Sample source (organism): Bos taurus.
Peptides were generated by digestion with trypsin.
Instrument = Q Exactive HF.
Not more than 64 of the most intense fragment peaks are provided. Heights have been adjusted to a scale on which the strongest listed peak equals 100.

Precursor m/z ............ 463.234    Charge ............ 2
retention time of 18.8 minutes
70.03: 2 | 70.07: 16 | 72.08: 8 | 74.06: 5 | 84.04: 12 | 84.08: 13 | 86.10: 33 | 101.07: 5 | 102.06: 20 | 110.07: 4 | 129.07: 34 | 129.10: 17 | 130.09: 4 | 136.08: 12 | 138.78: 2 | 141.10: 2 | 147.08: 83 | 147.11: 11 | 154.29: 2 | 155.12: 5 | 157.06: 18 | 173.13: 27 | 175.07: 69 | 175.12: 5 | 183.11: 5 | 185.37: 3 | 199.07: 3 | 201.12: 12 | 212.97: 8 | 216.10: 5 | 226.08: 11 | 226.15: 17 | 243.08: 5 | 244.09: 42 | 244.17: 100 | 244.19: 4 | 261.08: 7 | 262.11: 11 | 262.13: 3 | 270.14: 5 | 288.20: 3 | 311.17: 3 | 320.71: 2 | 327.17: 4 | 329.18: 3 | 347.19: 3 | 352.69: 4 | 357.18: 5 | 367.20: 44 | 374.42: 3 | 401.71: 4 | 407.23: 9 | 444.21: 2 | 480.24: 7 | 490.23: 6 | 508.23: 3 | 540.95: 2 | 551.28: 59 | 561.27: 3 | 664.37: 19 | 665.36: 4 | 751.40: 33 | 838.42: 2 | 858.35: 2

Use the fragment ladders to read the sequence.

A neutral mass of 924.453 Da follows from the precursor at m/z 463.234 with charge 2+.

y ladder, starting at 19.018 for water plus a proton, read from the C-terminus:
y1 147.11: +128.09 = K
y2 244.17: +97.06 = P
y3 407.23: +163.06 = Y
y5 551.28: +144.05 = maybe G + S; order not shown
y6 664.37: +113.09 = L/I
y7 751.40: +87.03 = S
y8 838.42: +87.02 = S
MH+ exceeds the last y ion by 87.04, corresponding to S

b ions read from the N-terminal end; the starting point is a proton (1.007):
b(n) 175.07: +174.06 = a gap consistent with C(+71.04), or S + S
b(n) 262.11: +87.04 = S

The steps fix SSSL[144.05 Da]YPK, where a mass stands for residues that they leave open. Any L could be I.

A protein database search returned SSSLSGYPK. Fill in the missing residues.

Gap 144.05 -> SG (144.053)
Calculated mass 924.455 Da; observed 924.453 Da.

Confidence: almost certain
Assigned peaks:
70.07,imm P
84.08,imm K-17
86.10,imm L/I
129.10,y1-18
130.09,y1-17
136.08,imm Y
147.08,a2
147.11,y1
157.06,b2-18
173.13,int(SL-28)
175.07,b2
183.11,int(SL-18)
201.12,int(SL)
226.15,y2-18
244.09,b3-18
244.17,y2
262.11,b3
357.18,b4-18
367.20,y7-18(2+)
407.23,y3
444.21,b5-18
551.28,y5
664.37,y6
751.40,y7
838.42,y8